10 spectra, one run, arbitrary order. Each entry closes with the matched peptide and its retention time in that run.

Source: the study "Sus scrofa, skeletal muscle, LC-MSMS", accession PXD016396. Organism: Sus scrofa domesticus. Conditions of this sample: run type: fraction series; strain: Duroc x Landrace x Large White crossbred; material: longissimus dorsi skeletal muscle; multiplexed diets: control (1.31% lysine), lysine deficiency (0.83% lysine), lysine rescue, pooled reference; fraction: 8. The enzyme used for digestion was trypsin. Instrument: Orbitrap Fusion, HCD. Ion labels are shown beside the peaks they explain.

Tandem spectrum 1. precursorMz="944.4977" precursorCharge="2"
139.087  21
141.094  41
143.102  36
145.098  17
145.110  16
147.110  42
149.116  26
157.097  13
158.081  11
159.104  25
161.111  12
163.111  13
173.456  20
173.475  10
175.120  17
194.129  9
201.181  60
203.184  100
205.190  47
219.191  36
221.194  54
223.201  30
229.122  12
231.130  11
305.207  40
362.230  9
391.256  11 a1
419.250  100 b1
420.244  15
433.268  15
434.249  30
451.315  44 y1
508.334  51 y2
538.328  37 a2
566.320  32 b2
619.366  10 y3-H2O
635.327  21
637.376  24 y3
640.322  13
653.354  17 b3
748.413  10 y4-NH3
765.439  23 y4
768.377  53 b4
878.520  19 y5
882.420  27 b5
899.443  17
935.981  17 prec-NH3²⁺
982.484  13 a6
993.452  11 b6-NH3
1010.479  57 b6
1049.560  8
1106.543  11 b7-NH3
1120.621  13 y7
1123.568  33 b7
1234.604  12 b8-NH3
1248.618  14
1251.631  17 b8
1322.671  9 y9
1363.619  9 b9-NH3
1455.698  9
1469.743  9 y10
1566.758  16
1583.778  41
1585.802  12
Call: (itraq8)-NFSDNQLQEGK(itraq8)
Probability correct: 99%
Alternative assignments: none in contention
Recorded at 36.1 min

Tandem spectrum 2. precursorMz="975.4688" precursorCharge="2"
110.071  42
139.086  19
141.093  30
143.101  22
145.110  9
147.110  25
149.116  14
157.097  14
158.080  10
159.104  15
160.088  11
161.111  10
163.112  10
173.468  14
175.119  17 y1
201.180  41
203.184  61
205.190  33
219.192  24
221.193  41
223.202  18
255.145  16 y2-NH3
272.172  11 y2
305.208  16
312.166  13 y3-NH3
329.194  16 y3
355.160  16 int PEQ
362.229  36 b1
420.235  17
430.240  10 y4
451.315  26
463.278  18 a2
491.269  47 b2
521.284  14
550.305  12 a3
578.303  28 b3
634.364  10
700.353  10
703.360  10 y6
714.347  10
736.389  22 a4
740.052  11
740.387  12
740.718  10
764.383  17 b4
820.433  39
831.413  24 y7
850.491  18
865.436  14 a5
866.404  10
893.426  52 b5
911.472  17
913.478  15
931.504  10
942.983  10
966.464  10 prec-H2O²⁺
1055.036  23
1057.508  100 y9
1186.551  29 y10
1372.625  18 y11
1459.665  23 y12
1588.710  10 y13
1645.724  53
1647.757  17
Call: (itraq8)-GESWEPEQC(cam)LTGPR
Probability correct: 99%
Alternative assignments: none in contention
Recorded at 48.2 min

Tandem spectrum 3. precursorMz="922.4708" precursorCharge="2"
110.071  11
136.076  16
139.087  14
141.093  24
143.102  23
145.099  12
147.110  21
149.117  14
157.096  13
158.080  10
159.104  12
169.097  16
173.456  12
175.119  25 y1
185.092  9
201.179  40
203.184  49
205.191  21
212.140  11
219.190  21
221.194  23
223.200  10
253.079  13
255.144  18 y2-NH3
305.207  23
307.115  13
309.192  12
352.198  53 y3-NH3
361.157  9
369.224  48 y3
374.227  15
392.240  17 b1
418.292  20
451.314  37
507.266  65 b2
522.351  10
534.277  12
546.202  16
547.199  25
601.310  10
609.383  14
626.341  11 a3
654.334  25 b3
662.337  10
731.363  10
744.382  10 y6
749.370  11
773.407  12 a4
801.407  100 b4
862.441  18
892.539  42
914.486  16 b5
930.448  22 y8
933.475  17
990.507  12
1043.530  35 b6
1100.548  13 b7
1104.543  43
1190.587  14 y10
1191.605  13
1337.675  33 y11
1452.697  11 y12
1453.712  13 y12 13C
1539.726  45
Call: (itraq8)-SDFFLEGPFMPPR
Probability correct: 99%
Alternative assignments: none in contention
Recorded at 66.6 min

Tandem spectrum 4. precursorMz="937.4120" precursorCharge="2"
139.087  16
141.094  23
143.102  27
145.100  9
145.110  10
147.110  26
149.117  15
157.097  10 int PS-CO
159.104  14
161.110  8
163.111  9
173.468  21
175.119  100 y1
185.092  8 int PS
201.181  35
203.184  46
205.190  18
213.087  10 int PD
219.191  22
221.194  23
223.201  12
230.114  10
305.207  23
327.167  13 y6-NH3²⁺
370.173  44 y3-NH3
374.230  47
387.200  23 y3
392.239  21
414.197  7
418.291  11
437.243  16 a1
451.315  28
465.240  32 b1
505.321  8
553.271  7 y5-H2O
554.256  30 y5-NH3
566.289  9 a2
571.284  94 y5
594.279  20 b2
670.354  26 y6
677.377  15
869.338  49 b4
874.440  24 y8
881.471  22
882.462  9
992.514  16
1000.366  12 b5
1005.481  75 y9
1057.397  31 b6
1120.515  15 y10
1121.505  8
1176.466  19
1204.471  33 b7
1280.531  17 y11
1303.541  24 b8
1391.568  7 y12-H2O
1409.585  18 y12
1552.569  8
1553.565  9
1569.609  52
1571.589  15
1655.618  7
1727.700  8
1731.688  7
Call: (itraq8)-C(cam)EC(cam)DMGFVPSPDR
Probability correct: 99%
Alternative assignments: none in contention
Recorded at 46.6 min

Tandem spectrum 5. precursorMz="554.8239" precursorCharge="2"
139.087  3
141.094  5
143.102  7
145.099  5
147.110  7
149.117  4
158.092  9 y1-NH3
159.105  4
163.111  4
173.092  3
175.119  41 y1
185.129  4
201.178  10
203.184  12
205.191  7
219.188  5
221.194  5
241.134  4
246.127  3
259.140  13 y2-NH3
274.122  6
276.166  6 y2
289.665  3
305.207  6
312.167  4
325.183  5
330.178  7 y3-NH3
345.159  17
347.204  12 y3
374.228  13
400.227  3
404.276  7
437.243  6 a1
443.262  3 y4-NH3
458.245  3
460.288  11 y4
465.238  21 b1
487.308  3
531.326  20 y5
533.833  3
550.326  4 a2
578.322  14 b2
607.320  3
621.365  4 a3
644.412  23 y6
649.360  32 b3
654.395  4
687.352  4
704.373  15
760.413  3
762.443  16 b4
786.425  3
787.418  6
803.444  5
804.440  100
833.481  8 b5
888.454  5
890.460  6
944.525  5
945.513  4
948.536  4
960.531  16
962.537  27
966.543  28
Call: (itraq8)-C(cam)LALATR
Probability correct: 99%
Alternative assignments: none in contention
Recorded at 34.2 min

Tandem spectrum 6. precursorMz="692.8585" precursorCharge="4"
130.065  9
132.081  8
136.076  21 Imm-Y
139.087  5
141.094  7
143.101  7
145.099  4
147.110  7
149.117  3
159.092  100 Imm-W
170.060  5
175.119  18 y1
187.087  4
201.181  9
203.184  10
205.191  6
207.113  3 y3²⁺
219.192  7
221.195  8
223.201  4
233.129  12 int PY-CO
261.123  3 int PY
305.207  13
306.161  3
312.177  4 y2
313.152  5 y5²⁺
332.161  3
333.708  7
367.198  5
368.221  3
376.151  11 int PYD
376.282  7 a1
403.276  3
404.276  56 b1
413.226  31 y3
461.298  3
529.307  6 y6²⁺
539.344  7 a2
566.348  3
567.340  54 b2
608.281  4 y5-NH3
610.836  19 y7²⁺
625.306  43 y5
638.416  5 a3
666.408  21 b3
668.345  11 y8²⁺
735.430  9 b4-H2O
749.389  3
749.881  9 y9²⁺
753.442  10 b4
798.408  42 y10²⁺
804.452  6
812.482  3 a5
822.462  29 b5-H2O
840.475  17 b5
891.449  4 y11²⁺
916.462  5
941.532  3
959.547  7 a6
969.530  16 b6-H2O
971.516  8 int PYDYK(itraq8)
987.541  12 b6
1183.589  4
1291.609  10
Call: (itraq8)-VYVSSFWPYDYK(itraq8)PDTHR
Probability correct: 99%
Alternative assignments: none in contention
Recorded at 57.0 min

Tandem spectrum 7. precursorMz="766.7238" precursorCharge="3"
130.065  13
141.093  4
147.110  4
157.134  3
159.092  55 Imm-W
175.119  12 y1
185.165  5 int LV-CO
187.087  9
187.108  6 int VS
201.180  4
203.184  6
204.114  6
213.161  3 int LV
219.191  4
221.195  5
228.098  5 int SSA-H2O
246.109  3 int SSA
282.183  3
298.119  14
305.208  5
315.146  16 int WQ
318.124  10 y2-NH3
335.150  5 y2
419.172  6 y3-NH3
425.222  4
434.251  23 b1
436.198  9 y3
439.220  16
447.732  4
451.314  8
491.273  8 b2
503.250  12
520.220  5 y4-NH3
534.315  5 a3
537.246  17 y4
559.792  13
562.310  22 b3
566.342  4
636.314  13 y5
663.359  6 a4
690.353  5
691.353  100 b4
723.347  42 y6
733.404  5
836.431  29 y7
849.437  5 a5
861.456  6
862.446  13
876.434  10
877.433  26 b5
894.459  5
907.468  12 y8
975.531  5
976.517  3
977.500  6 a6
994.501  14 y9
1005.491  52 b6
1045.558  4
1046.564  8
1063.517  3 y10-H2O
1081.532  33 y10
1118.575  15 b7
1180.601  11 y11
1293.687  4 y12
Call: (itraq8)-EGAEWQLVSSAISVTTC(cam)R
Probability correct: 99%
Alternative assignments: none in contention
Recorded at 66.2 min

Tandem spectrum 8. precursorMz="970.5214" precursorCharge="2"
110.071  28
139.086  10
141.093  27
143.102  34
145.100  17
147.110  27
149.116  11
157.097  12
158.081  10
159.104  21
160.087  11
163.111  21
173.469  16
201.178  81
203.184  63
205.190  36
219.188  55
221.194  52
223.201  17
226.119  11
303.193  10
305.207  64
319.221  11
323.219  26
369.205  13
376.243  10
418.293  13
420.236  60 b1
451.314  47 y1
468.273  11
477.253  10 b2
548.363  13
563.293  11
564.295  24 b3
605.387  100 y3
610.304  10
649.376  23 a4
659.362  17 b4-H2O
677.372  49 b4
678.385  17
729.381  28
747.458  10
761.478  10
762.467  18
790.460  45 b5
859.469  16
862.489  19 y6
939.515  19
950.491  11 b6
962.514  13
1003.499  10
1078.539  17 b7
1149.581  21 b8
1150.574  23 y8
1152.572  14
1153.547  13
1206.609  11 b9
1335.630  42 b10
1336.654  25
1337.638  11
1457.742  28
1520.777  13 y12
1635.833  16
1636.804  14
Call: (itraq8)-DGSLIC(cam)QAGEPGK(itraq8)
Probability correct: 99%
Alternative assignments: none in contention
Recorded at 36.2 min

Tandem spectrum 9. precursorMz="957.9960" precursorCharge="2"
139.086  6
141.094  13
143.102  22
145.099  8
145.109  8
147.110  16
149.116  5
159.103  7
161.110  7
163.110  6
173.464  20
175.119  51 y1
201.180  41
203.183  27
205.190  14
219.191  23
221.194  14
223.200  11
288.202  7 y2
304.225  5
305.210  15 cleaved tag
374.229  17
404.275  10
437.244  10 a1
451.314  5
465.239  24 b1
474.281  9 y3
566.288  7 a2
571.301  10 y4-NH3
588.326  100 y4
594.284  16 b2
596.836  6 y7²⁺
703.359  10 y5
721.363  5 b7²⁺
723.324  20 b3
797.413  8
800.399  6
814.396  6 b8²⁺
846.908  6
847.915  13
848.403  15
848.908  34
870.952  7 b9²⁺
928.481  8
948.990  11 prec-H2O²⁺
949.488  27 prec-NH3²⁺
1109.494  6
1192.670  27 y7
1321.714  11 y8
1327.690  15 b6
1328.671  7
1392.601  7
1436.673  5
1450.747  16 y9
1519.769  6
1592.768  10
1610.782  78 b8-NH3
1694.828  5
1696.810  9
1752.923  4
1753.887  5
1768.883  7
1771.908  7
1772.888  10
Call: (itraq8)-C(cam)EEGK(itraq8)DNWIR
Probability correct: 99%
Alternative assignments: none in contention
Recorded at 32.5 min

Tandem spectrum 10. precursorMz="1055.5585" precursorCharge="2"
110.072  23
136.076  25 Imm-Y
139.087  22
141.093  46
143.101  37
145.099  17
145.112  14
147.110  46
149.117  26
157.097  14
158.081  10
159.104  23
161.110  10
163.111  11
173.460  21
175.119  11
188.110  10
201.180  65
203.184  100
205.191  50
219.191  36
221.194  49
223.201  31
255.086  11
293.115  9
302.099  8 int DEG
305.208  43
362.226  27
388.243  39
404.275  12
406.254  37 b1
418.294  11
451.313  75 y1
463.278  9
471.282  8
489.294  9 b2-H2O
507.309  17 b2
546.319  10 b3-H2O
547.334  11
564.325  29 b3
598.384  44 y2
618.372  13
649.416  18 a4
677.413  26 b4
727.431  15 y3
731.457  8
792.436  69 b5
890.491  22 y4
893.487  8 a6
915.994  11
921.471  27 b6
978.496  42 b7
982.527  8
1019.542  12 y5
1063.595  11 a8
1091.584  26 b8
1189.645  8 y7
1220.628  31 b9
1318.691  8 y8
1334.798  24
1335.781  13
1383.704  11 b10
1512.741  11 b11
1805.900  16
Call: (itraq8)-TTGLDEGLEYEFK(itraq8)
Probability correct: 99%
Alternative assignments: none in contention
Recorded at 58.1 min